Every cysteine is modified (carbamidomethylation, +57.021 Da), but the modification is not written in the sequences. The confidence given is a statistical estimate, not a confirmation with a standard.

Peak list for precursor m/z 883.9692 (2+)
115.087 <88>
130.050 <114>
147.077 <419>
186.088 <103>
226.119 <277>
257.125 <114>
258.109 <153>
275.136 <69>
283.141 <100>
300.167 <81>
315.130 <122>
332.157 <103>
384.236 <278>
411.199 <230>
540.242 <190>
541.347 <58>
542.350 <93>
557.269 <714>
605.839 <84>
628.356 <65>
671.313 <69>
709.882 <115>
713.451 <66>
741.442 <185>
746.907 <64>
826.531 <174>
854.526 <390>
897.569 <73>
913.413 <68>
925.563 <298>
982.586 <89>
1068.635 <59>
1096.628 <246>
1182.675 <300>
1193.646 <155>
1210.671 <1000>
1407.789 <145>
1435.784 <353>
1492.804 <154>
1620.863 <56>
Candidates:
  NLRPFLLAGNNPQGQQ [50%]
  NLRPFLIAGNNPQGQQ [50%]
I/L variants: identical fragment masses.
Annotation for the first candidate: 147.077 y1; 275.136 y2; 332.157 y3; 557.269 y5; 671.313 y6; 913.413 y9; 384.236 b3; 628.356 b5; 741.442 b6; 854.526 b7; 925.563 b8; 982.586 b9; 1096.628 b10; 1210.671 b11; 605.839 b11++; 1435.784 b13; 1492.804 b14; 746.907 b14++; 1620.863 b15; 130.050 y1-NH3; 257.125 y2-H2O; 258.109 y2-NH3; 315.130 y3-NH3; 540.242 y5-NH3; 1193.646 b11-NH3; 709.882 b13-NH3++; 713.451 a6; 826.531 a7; 897.569 a8; 1068.635 a10; 1182.675 a11; 1407.789 a13; 186.088 int QG; 226.119 int PQ; 283.141 int PQG; 411.199 int PQGQ

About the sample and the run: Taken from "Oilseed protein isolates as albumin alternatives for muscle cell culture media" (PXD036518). Sample details: organism: Brassica napus; material: rapeseed protein isolate; extract: alkaline extraction, acid precipitation, soluble at pH 7.2, ultrafiltration 3 kDa. Protein digestion was performed with trypsin. Instrument: Orbitrap Exploris 480; fragmentation: HCD.